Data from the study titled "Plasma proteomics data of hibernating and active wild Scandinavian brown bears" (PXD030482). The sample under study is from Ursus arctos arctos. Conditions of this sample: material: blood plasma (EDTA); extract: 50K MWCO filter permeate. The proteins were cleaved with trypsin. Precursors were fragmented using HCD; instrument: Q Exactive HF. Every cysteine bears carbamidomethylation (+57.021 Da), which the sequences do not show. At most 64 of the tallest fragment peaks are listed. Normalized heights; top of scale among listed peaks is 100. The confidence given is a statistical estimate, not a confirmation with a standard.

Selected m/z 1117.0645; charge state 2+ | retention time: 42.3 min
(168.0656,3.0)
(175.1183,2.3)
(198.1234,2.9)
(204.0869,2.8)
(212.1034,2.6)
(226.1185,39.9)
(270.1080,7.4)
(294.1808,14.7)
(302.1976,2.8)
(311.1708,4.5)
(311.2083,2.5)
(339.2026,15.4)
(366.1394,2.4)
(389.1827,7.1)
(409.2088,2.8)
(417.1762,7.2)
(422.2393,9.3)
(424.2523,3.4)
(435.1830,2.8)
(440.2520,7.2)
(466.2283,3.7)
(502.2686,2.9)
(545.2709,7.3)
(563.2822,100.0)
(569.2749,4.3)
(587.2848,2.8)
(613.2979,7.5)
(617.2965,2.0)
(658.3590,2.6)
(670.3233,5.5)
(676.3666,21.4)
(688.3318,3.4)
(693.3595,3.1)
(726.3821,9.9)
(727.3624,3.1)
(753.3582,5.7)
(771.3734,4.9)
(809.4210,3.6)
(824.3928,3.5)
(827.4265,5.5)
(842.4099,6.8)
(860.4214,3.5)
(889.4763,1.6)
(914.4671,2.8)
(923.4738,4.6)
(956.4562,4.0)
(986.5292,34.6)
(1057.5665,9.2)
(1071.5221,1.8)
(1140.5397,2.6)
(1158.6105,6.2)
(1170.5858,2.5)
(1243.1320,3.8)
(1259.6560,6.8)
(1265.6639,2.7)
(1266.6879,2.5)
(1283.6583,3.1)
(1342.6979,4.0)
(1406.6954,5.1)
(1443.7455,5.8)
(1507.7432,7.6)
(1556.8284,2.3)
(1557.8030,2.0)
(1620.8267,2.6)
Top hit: [Gln->pyro-Glu]-QYLPQLTM[Oxidation]TTAPNVLPGDFK
Estimated probability: 0.99
Modified residues: cyclisation to pyroglutamate on the N-terminus and oxidation on M8 | Calculated monoisotopic mass: 2232.1137 Da | Intensity explained: 79% | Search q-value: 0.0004 | Observed mass: 2232.114 Da | Order not shown by the fragments: Q1-L3, P4-Q5, N13-V14, F19-K20
Fragment ions: 198.1234 -> int(PQ-CO), 212.1034 -> int(PN), 226.1185 -> int(PQ), 270.1080 -> int(PGD), 294.1808 -> y2, 311.1708 -> int(PNV), 339.2026 -> int(LPQ), 409.2088 -> y3, 417.1762 -> int(PGDF), 424.2523 -> int(PNVL), 440.2520 -> int(PQLT), 466.2283 -> y4, 502.2686 -> int(YLPQ), 545.2709 -> y5-H2O, 563.2822 -> y5, 587.2848 -> int(PQLTM[Oxidation]), 613.2979 -> b5, 658.3590 -> y6-H2O, 676.3666 -> y6, 688.3318 -> int(PQLTM[Oxidation]T), 726.3821 -> b6, 809.4210 -> b7-H2O, 827.4265 -> b7, 889.4763 -> y8, 914.4671 -> y17-H2O 2+, 923.4738 -> y17 2+, 956.4562 -> b8-H2O, 986.5292 -> y9, 1057.5665 -> y10, 1158.6105 -> y11, 1259.6560 -> y12, 1342.6979 -> y13-CH4SO, 1406.6954 -> y13, 1443.7455 -> y14-CH4SO, 1507.7432 -> y14, 1556.8284 -> y15-CH4SO, 1620.8267 -> y15